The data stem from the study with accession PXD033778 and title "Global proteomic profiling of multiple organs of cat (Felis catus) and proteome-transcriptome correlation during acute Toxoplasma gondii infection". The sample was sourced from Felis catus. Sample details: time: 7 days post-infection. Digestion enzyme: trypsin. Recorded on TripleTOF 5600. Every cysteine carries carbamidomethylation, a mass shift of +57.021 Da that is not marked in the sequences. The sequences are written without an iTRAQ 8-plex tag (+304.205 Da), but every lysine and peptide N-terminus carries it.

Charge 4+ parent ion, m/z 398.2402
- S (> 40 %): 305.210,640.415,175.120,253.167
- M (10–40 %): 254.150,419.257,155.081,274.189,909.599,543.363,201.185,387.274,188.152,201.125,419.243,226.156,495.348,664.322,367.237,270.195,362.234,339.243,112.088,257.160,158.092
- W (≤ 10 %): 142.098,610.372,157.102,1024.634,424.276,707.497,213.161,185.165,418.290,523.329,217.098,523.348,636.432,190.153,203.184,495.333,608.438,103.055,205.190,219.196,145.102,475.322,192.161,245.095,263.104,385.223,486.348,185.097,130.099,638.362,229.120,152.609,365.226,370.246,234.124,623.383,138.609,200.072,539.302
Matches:
1) NFDLRPGVIVR | 99%
Formula: C65[13C]7H120N21[15N]O18 | Calculated monoisotopic mass: 1588.9356 Da | Error: -2.5 ppm | Matched intensity: 42% | Bonds covered: 9 of 10 | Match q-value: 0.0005 | Residues the ladder does not order: L4-R5
Identified fragments: 112.088 -> imm. R-17; 158.092 -> y1-17; 175.120 -> y1; 254.150 -> PGV internal; 257.160 -> y2-17; 274.189 -> y2; 367.237 -> PGVI internal; 370.246 -> y3-17; 385.223 -> DLR internal; 387.274 -> y3; 419.257 -> b1; 486.348 -> y4; 543.363 -> y5; 623.383 -> y6-17; 640.415 -> y6; 664.322 -> b3-17; 909.599 -> y8; 1024.634 -> y9